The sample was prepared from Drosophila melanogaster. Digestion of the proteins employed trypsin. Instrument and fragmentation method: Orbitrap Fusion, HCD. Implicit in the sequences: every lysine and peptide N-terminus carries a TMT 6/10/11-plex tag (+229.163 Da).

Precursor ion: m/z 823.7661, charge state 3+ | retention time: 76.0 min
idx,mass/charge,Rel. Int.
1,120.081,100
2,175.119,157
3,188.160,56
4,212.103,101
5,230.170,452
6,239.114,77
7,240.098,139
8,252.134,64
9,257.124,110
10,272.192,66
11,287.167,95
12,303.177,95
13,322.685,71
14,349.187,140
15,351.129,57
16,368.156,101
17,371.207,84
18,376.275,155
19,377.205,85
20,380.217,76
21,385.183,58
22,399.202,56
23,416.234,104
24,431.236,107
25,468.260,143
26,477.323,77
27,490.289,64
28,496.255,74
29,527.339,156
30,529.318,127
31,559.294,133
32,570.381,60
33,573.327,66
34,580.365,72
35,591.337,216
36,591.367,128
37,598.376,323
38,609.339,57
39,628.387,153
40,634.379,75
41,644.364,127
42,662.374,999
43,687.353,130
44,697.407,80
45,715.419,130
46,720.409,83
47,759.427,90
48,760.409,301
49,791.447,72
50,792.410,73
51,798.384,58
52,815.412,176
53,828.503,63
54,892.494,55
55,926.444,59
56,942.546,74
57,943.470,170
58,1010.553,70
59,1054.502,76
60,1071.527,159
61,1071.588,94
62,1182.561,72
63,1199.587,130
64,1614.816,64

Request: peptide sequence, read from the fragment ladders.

In neutral form, the 3+ precursor at m/z 823.7661 has a mass of 2468.276 Da.

Here is the y series, read from the C-terminus and starting from water plus a proton (19.018):
y1 175.119: +156.101 = R
y2 303.177: +128.058 = Q
y3 431.236: +128.059 = Q
y4 559.294: +128.058 = Q
y5 687.353: +128.059 = Q
y6 815.412: +128.059 = Q
y7 943.470: +128.058 = Q
y8 1071.527: +128.057 = Q
y9 1199.587: +128.060 = Q
Remainder from the last y ion to MH+: 1269.70 = a gap, not read here

The b series is read from the N-terminus and starts from a proton (1.007):
b1 377.205: +376.198 = M(+15.99) with the terminal +229.16
b2 490.289: +113.084 = L/I
b3 591.337: +101.048 = T
b4 662.374: +71.037 = A
b5 759.427: +97.053 = P
b 1010.553: +251.126 = a gap, not read here

Given the precursor mass, the b ion at 1010.553 and the y ion at 1199.587 break bonds that are 260.15 apart: possibly F + L/I (order not shown)

So far the sequence reads M[+15.9949]LTAP[251.126][260.15]QQQQQQQQR, with masses in place of the unread parts. L stands for leucine or isoleucine, which have the same mass.

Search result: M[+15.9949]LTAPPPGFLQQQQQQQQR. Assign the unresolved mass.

PPG weighs 251.127, for the gap of 251.126.
FL weighs 260.152, for the gap of 260.15.
Whole peptide: calculated 2468.280 Da, measured 2468.276.

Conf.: 0.99
Ion assignments:
120.081	Imm-F
175.119	y1
230.170	intact tag
252.134	internal-PPG
257.124	internal-QQ
303.177	y2
349.187	internal-PPPG
377.205	b1
385.183	internal-QQQ
399.202	internal-PPGF
431.236	y3
490.289	b2
496.255	internal-PPPGF
527.339	b3-CH4SO
559.294	y4
573.327	b3-H2O
591.337	b3
598.376	b4-CH4SO
609.339	internal-PPPGFL
634.379	a4
644.364	b4-H2O
662.374	b4
687.353	y5
759.427	b5
798.384	y6-NH3
815.412	y6
926.444	y7-NH3
943.470	y7
1010.553	b8
1054.502	y8-NH3
1071.527	y8
1182.561	y9-NH3
1199.587	y9